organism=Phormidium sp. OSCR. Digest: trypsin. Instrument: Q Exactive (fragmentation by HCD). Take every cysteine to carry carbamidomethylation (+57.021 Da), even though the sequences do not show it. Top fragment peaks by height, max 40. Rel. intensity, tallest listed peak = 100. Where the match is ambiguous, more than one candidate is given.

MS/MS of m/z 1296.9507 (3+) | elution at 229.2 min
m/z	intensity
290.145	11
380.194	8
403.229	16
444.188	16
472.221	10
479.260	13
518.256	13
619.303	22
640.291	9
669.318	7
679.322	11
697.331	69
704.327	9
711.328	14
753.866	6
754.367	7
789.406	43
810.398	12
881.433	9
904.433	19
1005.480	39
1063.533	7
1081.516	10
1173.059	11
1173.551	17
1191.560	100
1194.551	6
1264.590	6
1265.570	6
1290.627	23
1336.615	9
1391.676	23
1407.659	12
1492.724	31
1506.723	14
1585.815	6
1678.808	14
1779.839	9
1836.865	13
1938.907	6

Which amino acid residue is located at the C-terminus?
Arginine (R)

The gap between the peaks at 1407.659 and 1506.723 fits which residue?
A gap of 99.064 fits valine (V), residue mass 99.068.

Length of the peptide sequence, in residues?
Peptide length = 38 residues.

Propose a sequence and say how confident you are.
MSPQPGVPAEEAAAAVAAESSTGTWTTVWTDGLTDLDR (prob. 99%)

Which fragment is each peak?
  290.145 y2+
  403.229 y3+
  518.256 y4+
  619.303 y5+
  789.406 y7+
  904.433 y8+
  1005.480 y9+
  1191.560 y10+
  1290.627 y11+
  1391.676 y12+
  1492.724 y13+
  1678.808 y14+
  1779.839 y15+
  1836.865 y16+
  444.188 b4+
  697.331 b7+
  1194.551 b12+
  1265.570 b13+
  1336.615 b14+
  1407.659 b15+
  1506.723 b16+
  1173.551 y10-H2O+
  679.322 b7-H2O+
  380.194 int. PQPG
  479.260 int. PQPGV

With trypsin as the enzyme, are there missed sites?
No site was missed.

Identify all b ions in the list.
b4, b7, b12, b13, b14, b15 and b16.